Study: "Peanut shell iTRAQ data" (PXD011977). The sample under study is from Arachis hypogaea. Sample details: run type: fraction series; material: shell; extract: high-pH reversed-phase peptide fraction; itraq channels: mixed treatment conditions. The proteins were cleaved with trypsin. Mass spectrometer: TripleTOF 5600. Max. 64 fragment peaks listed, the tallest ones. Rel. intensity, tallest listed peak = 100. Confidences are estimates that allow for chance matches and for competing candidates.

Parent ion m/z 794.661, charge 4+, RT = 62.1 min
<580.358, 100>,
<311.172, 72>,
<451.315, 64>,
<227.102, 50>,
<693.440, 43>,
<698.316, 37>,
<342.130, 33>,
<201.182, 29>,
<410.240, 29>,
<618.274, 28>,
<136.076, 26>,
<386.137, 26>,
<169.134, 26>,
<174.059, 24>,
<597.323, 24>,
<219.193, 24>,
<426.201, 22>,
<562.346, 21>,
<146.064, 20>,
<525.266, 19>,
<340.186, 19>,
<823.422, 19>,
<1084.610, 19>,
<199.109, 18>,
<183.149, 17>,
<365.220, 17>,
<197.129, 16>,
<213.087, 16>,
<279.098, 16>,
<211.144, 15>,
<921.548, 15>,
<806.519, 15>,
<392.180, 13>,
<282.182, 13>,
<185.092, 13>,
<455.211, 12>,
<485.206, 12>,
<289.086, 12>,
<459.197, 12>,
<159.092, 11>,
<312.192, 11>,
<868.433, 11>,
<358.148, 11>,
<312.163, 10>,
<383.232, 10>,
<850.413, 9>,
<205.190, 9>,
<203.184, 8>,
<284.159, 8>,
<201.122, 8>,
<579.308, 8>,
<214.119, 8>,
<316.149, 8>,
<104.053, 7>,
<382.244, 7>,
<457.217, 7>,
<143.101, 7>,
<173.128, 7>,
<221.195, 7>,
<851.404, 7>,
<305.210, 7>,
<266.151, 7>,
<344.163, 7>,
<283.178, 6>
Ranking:
- [+42.0106]-MDPVNVWGNTPLATVDPEIYDLIEK[+304.2054] (prob. 0.90)
Modifications: acetylation on the N-terminus and an iTRAQ 8-plex tag on K25; Molecular formula: C137[13C]7H223N32[15N]O45S; Bond coverage: 11 of 24; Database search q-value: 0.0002; Order not shown by the fragments: N5-V6, W7-I19
Peak labels: y1 +K[+304.2054] (451.315) | y2 +E (580.358) | y3 +I (693.440) | y4 +L (806.519) | y5 +D (921.548) | y6 +Y (1084.610) | b1 +[+42.0106]-M (174.059) | b2 +D (289.086) | b3 +P (386.137) | b4 +V (485.206) | b6 +NV (698.316) | y2-H2O (562.346) | a1 (146.064) | a3 (358.148) | int. PLA (282.182) | int. PVN (311.172) | int. TPL (312.192) | int. TVD (316.149) | int. PEI (340.186) | int. DPE (342.130) | int. IYD (392.180) | int. PVNV (410.240) | int. DPEI (455.211) | int. NVWG (457.217) | int. WGNT (459.197) | int. PLATVD (597.323) | int. PEIYD (618.274) | M immonium (104.053) | Y immonium (136.076) | W immonium (159.092) | intact tag (305.210)